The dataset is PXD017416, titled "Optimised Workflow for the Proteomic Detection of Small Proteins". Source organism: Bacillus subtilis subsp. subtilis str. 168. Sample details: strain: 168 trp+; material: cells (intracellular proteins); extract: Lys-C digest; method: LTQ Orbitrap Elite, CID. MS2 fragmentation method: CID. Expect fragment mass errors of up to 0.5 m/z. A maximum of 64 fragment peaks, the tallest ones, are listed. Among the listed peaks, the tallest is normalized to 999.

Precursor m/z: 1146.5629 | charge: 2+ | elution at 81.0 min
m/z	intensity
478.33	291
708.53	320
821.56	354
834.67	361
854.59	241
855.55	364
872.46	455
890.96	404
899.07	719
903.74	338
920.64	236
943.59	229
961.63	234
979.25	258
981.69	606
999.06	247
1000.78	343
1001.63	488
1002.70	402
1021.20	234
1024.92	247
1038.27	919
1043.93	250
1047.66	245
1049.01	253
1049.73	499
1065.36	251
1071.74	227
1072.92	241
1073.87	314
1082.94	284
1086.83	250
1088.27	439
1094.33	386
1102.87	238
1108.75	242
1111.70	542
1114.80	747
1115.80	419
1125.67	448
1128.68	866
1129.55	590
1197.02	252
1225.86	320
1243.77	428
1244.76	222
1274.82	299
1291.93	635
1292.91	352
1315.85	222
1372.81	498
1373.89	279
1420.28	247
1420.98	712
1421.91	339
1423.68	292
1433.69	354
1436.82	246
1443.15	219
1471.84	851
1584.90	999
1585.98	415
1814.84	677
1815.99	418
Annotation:
478.33,y4
708.53,y6
821.56,y7
920.64,y8
1049.73,y9
1291.93,y11
1420.98,y12
872.46,b8
1001.63,b9
1114.80,b10
1243.77,b11
1372.81,b12
1471.84,b13
1584.90,b14
1274.82,y11-17
854.59,b8-18
855.55,b8-17
1115.80,b10 isotope
1244.76,b11 isotope
1292.91,y11 isotope
1373.89,b12 isotope
1421.91,y12 isotope
1585.98,b14 isotope
Best match: VLSDNEDVELEEVITEFIAQ
Assignment confidence: 90%
PTMs: none | Chemical formula: C100H158N22O39 | Theoretical neutral mass: 2291.1057 Da | Precursor error: +2.4 ppm | Share of listed intensity explained: 41% | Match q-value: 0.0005 | From protein: Flagellar hook-associated protein 3 (flgL, P96501) | Species: Bacillus subtilis | Neutral mass: 2291.111 Da | Specificity: one end was not made by the enzyme | Residues the ladder does not order: V1-V8, T15-E16, F17-Q20